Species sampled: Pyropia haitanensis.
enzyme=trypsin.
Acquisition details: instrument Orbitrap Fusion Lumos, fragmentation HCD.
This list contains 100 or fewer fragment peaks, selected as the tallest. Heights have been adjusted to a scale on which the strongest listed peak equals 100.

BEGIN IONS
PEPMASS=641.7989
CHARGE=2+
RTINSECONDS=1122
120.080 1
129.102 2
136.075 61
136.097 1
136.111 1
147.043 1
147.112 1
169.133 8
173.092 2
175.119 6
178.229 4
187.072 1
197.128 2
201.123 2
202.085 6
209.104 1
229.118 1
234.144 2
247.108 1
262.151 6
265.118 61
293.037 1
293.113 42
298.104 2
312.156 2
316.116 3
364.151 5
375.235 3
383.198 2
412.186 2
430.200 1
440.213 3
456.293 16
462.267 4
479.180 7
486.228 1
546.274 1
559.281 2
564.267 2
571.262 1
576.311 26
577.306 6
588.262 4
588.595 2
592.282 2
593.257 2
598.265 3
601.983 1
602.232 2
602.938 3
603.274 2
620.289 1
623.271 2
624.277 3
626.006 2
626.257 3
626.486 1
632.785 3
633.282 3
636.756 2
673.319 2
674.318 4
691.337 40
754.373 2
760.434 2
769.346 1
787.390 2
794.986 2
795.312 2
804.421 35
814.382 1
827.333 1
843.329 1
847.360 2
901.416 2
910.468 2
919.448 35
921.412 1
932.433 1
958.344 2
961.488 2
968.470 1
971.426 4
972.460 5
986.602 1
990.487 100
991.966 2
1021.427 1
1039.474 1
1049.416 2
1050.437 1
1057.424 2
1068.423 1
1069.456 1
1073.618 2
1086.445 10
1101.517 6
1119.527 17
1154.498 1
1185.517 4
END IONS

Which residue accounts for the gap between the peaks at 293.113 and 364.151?
Observed difference: 71.038. Matching residue: alanine (A). Residue mass: 71.037.

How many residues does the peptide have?
A total of 11 residues.

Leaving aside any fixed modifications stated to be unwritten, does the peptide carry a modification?
Modifications to report: none.

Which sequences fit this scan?
YEADIDNSISR
Confidence: secure

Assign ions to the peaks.
y9 990.487
a2 265.118
Imm-Y 136.075
b2 293.113
y6 691.337
y7 804.421
y8 919.448
y5 576.311
y10 1119.527
b4 479.180
y10-18 1101.517
y2 262.151
y1 175.119
b3 364.151
y4 462.267
y3 375.235
internal-EAD 316.116
p-17(2+) 633.282
internal-EAD-18 298.104
internal-SI 201.123
y5-17 559.281
y7-17 787.390
internal-AD 187.072
internal-DI 229.118

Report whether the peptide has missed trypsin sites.
Missed cleavages: none.

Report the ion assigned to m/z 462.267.
Ion y4 is the peak at m/z 462.267: the last 4 residues (SISR), charge 1+.

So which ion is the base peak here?
The peak at m/z 990.487 is the ion y9, which here means the last 9 residues (ADIDNSISR), charge 1+.